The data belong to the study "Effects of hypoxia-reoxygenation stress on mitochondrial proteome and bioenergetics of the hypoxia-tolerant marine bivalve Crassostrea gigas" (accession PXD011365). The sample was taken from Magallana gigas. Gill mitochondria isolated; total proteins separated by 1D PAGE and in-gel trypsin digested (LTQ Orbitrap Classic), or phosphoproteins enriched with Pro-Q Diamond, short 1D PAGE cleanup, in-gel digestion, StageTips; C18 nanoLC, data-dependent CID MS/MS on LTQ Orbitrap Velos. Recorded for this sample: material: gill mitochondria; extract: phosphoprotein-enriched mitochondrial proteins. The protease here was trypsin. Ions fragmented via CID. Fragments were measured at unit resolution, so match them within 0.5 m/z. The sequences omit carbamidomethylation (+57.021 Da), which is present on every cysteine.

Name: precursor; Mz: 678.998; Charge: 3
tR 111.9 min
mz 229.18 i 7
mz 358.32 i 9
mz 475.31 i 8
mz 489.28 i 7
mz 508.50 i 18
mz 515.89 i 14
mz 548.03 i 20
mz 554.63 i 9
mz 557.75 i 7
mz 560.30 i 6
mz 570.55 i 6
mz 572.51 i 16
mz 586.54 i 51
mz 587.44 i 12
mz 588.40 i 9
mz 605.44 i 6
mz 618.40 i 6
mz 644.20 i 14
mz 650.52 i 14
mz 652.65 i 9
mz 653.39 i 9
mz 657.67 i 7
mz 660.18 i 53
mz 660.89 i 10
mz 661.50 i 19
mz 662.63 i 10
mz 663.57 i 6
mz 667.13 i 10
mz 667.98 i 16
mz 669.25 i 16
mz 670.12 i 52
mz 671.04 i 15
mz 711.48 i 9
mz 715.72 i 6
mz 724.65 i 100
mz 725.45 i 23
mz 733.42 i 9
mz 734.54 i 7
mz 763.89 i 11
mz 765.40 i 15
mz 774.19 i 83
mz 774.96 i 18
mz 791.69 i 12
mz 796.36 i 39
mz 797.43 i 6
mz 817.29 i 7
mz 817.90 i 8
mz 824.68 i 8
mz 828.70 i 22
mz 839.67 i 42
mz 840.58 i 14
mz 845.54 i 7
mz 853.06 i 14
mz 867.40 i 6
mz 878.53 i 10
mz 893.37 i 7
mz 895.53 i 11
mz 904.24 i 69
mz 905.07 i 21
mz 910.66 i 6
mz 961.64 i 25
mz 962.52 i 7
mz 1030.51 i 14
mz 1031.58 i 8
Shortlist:
#1 IDEMVEFGVPTLDERER - 99%
Modifications: none
Monoisotopic mass: 2033.9728 Da
Matched intensity: 43%
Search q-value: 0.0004
Neutral mass: 2033.972 Da
Annotated peaks: 724.65 y12^2, 774.19 y13^2, 904.24 y15^2, 660.18 y11^2, 586.54 y10^2, 839.67 y14^2, 961.64 y16^2, 508.50 y8^2, 358.32 b3, 557.75 y9^2, 817.29 y6, 229.18 b2, 489.28 b4